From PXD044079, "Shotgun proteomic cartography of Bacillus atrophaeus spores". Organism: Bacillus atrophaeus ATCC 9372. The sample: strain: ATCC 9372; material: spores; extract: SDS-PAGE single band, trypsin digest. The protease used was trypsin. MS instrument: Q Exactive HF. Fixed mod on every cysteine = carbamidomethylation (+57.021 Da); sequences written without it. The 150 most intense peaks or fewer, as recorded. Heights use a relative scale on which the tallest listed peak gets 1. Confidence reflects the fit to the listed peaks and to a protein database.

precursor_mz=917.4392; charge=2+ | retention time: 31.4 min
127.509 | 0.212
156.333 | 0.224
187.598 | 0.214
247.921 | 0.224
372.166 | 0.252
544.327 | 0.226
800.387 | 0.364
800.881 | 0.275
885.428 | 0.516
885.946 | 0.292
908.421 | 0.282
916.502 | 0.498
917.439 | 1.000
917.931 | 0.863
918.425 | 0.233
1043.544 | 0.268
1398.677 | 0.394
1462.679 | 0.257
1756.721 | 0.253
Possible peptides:
1. AYHGNTM(ox)GALAATGQAQR, probability 60%
Precursor neutral mass: 1832.864 Da
Marked peaks: 1043.54 [y11], 1462.68 [y15], 800.39 [y16^2], 372.17 [b3], 908.42 [p-H2O^2], 917.44 [p^2]